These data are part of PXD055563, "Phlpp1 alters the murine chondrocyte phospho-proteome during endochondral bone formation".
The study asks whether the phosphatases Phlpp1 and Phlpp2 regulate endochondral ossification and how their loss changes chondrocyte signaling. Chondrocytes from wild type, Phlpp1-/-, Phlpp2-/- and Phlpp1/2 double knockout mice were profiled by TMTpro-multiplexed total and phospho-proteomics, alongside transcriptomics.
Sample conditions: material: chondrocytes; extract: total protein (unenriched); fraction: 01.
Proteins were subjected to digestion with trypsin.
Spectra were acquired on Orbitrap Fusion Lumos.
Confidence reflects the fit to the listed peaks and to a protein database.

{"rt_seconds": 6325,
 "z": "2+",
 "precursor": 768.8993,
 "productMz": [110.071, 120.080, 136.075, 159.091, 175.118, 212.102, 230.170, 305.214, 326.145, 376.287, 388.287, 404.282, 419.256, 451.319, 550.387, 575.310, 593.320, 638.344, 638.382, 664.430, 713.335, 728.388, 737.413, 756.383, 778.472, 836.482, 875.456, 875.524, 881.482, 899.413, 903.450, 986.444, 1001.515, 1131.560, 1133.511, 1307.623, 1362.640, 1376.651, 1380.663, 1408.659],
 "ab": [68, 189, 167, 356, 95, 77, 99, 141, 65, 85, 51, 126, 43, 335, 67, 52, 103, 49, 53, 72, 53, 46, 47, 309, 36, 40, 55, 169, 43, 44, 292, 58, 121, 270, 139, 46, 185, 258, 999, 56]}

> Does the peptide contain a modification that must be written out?
Yes. Mods: a TMTpro tag on the N-terminus.

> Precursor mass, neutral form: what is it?
Neutral mass = 2 × (m/z − 1.00728) = 1535.784 Da.

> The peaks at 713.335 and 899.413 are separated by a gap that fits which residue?
The gap comes to 186.078. The residue that fits is tryptophan (W), residue mass 186.079.

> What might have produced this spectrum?
[TMTpro]-VFSWGFGGYGR
Assignment confidence: firm
Alternative assignments: none in contention

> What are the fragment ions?
imm W (159.091), imm F (120.080), imm Y (136.075), tag ion (305.214), y10+ (1133.511), b1+ (404.282), y1+ (175.118), a1+ (376.287), y9+ (986.444), y7+ (713.335), b3+ (638.382), y8+ (899.413), b5+ (881.482)
Probably mixed in: [TMTpro]-NSSYFVEWIPNNVK[TMTpro] (3+, m/z 769.09): y1+ (451.319), y2+ (550.387), b3+ (593.320), y3+ (664.430), b4+ (756.383), y4+ (778.472), y5+ (875.524), b5+ (903.450), b7+ (1131.560)